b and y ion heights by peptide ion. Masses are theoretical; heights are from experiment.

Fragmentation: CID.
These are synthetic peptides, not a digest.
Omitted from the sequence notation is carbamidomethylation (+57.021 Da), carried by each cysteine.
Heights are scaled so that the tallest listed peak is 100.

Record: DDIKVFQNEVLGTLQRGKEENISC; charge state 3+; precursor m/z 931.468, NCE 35
```
* 344.145 | 3% "b3"
* 472.240 | 4% "b4"
* 545.264 | 3% "b9^2"
* 571.309 | 12% "b5"
* 594.798 | 1% "b10^2"
* 717.854 | 1% "y12^2"
* 718.377 | 5% "b6"
* 730.375 | 1% "b13^2"
* 746.365 | 8% "y13^2"
* 751.293 | 1% "y6"
* 802.907 | 7% "y14^2"
* 846.436 | 4% "b7"
* 850.946 | 1% "b15^2"
* 852.441 | 5% "y15^2"
* 916.962 | 1% "y16^2"
* 957.508 | 3% "b17^2"
* 973.984 | 14% "y17^2"
* 1021.555 | 11% "b18^2"
* 1038.013 | 12% "y18^2"
* 1086.076 | 7% "b19^2"
* 1089.521 | 5% "b9"
* 1092.510 | 5% "y9"
* 1111.547 | 100% "y19^2"
* 1150.598 | 7% "b20^2"
* 1161.081 | 74% "y20^2"
* 1188.589 | 5% "b10"
* 1207.619 | 7% "b21^2"
* 1220.569 | 1% "y10"
* 1225.129 | 15% "y21^2"
* 1264.161 | 11% "b22^2"
* 1301.674 | 3% "b11"
* 1307.677 | 5% "b23^2"
* 1491.722 | 4% "y13"
* 1604.806 | 1% "y14"
```

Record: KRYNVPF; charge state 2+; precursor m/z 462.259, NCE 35
```
* 166.086 | 3% "y1"
* 263.139 | 99% "y2"
* 285.203 | 2% "b2"
* 331.193 | 2% "b5^2"
* 362.207 | 4% "y3"
* 379.719 | 29% "b6^2"
* 398.211 | 1% "y6^2"
* 448.267 | 2% "b3"
* 562.310 | 4% "b4"
* 661.378 | 100% "b5"
* 758.431 | 1% "b6"
* 795.415 | 2% "y6"
```

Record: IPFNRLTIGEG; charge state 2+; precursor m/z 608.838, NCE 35
```
* 205.082 | 2% "y2"
* 211.144 | 3% "b2"
* 262.103 | 7% "y3"
* 358.213 | 2% "b3"
* 375.187 | 8% "y4"
* 421.748 | 8% "b7^2"
* 472.255 | 1% "b4"
* 476.235 | 4% "y5"
* 478.290 | 9% "b8^2"
* 503.769 | 3% "y9^2"
* 506.801 | 3% "b9^2"
* 552.296 | 100% "y10^2"
* 571.322 | 47% "b10^2"
* 589.319 | 3% "y6"
* 628.357 | 6% "b5"
* 741.441 | 8% "b6"
* 745.420 | 4% "y7"
* 842.488 | 25% "b7"
* 859.463 | 9% "y8"
* 955.572 | 22% "b8"
* 1006.532 | 17% "y9"
* 1012.594 | 6% "b9"
* 1103.584 | 8% "y10"
```

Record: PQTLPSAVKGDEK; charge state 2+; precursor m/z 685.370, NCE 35
```
* 226.119 | 11% "b2"
* 276.155 | 10% "y2"
* 327.166 | 13% "b3"
* 440.250 | 15% "b4"
* 448.204 | 7% "y4"
* 465.748 | 2% "y9^2"
* 547.796 | 2% "b11^2"
* 572.814 | 3% "y11^2"
* 576.299 | 7% "y5"
* 612.317 | 7% "b12^2"
* 624.335 | 1% "b6"
* 636.843 | 6% "y12^2"
* 675.367 | 8% "y6"
* 695.372 | 1% "b7"
* 746.404 | 2% "y7"
* 794.441 | 5% "b8"
* 833.436 | 3% "y8"
* 922.536 | 4% "b9"
* 930.489 | 100% "y9"
* 979.557 | 1% "b10"
* 1043.573 | 11% "y10"
* 1094.584 | 37% "b11"
* 1144.621 | 33% "y11"
* 1223.627 | 5% "b12"
```

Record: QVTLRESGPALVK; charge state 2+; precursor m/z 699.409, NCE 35
```
* 228.134 | 6% "b2"
* 246.181 | 22% "y2"
* 329.182 | 11% "b3"
* 359.265 | 11% "y3"
* 442.266 | 11% "b4"
* 478.780 | 6% "y9^2"
* 484.762 | 6% "b9^2"
* 520.280 | 44% "b10^2"
* 527.355 | 22% "y5"
* 535.322 | 11% "y10^2"
* 576.822 | 39% "b11^2"
* 584.377 | 28% "y6"
* 585.846 | 22% "y11^2"
* 598.367 | 33% "b5"
* 626.356 | 28% "b12^2"
* 635.380 | 39% "y12^2"
* 671.409 | 100% "y7"
* 727.410 | 28% "b6"
* 800.451 | 11% "y8"
* 814.442 | 22% "b7"
* 871.463 | 22% "b8"
* 1039.553 | 28% "b10"
* 1152.637 | 67% "b11"
* 1170.684 | 11% "y11"
* 1251.706 | 50% "b12"
* 1269.753 | 11% "y12"
```

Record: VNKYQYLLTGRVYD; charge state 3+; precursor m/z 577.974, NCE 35
```
* 214.119 | 2% "b2"
* 297.108 | 11% "y2"
* 342.214 | 6% "b3"
* 355.677 | 15% "y6^2"
* 396.177 | 2% "y3"
* 398.703 | 7% "b6^2"
* 412.219 | 16% "y7^2"
* 455.245 | 61% "b7^2"
* 468.761 | 5% "y8^2"
* 505.277 | 3% "b4"
* 511.787 | 74% "b8^2"
* 550.293 | 18% "y9^2"
* 552.278 | 10% "y4"
* 562.311 | 66% "b9^2"
* 590.822 | 3% "b10^2"
* 609.299 | 62% "y5"
* 633.336 | 9% "b5"
* 668.872 | 6% "b11^2"
* 695.854 | 1% "y11^2"
* 710.347 | 100% "y6"
* 718.406 | 95% "b12^2"
* 759.901 | 7% "y12^2"
* 796.399 | 8% "b6"
* 799.938 | 84% "b13^2"
* 816.923 | 7% "y13^2"
* 823.431 | 54% "y7"
* 909.483 | 14% "b7"
* 936.515 | 3% "y8"
* 1022.567 | 7% "b8"
```

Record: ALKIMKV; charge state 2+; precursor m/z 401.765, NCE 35
```
* 118.086 | 5% "y1"
* 185.128 | 29% "b2"
* 246.181 | 20% "y2"
* 279.178 | 1% "b5^2"
* 309.704 | 95% "y5^2"
* 313.223 | 9% "b3"
* 343.225 | 47% "b6^2"
* 366.246 | 34% "y6^2"
* 377.222 | 25% "y3"
* 426.307 | 26% "b4"
* 490.306 | 68% "y4"
* 557.348 | 46% "b5"
* 618.401 | 100% "y5"
* 685.443 | 36% "b6"
* 731.485 | 2% "y6"
```

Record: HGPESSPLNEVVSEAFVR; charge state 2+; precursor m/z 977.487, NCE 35
```
* 421.256 | 11% "y3"
* 492.293 | 16% "y4"
* 508.215 | 5% "b5"
* 524.738 | 1% "b10^2"
* 595.247 | 9% "b6"
* 621.336 | 6% "y5"
* 680.367 | 4% "y12^2"
* 692.300 | 1% "b7"
* 708.367 | 34% "y6"
* 723.883 | 2% "y13^2"
* 767.363 | 2% "b15^2"
* 805.384 | 6% "b8"
* 807.436 | 25% "y7"
* 880.447 | 22% "y16^2"
* 906.504 | 24% "y8"
* 908.957 | 40% "y17^2"
* 919.427 | 5% "b9"
* 1035.547 | 14% "y9"
* 1048.469 | 8% "b10"
* 1147.538 | 9% "b11"
* 1149.590 | 21% "y10"
* 1246.606 | 14% "b12"
* 1262.674 | 5% "y11"
* 1333.638 | 2% "b13"
* 1359.727 | 100% "y12"
* 1446.759 | 24% "y13"
* 1462.681 | 7% "b14"
* 1533.791 | 24% "y14"
* 1662.833 | 4% "y15"
* 1680.786 | 2% "b16"
* 1759.886 | 18% "y16"
* 1779.855 | 5% "b17"
* 1816.908 | 5% "y17"
```

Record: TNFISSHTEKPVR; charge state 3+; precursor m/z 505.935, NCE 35
```
* 216.098 | 13% "b2"
* 363.166 | 9% "b3"
* 371.240 | 2% "y3"
* 433.746 | 1% "y7^2"
* 476.250 | 3% "b4"
* 477.262 | 6% "y8^2"
* 499.335 | 10% "y4"
* 520.778 | 46% "y9^2"
* 577.320 | 47% "y10^2"
* 628.378 | 2% "y5"
* 650.854 | 100% "y11^2"
* 707.875 | 6% "y12^2"
```

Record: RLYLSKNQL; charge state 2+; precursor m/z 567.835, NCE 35
```
* 260.160 | 6% "y2"
* 270.192 | 6% "b2"
* 295.169 | 8% "y5^2"
* 374.203 | 11% "y3"
* 381.237 | 3% "b6^2"
* 433.256 | 24% "b3"
* 438.259 | 12% "b7^2"
* 489.785 | 2% "y8^2"
* 502.298 | 65% "y4"
* 546.340 | 100% "b4"
* 589.330 | 14% "y5"
* 633.372 | 52% "b5"
* 702.414 | 8% "y6"
* 761.467 | 91% "b6"
* 865.478 | 3% "y7"
* 875.510 | 38% "b7"
* 978.562 | 3% "y8"
```

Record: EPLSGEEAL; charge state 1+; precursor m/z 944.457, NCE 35
```
* 332.182 | 1% "y3"
* 340.187 | 3% "b3"
* 427.219 | 3% "b4"
* 461.224 | 2% "y4"
* 484.240 | 6% "b5"
* 518.246 | 4% "y5"
* 605.278 | 35% "y6"
* 613.283 | 20% "b6"
* 718.362 | 13% "y7"
* 742.325 | 37% "b7"
* 813.362 | 100% "b8"
* 815.415 | 3% "y8"
```

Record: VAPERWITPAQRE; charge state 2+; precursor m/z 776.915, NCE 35
```
* 304.162 | 3% "y2"
* 397.208 | 6% "b4"
* 432.220 | 3% "y3"
* 503.257 | 3% "y4"
* 525.790 | 6% "b9^2"
* 553.309 | 25% "b5"
* 561.309 | 3% "b10^2"
* 578.815 | 75% "y9^2"
* 600.310 | 61% "y5"
* 691.862 | 69% "y11^2"
* 701.358 | 53% "y6"
* 703.389 | 100% "b12^2"
* 727.381 | 14% "y12^2"
* 739.389 | 14% "b6"
* 814.442 | 33% "y7"
* 852.473 | 33% "b7"
* 953.520 | 42% "b8"
* 1000.521 | 75% "y8"
* 1121.610 | 14% "b10"
* 1249.669 | 11% "b11"
```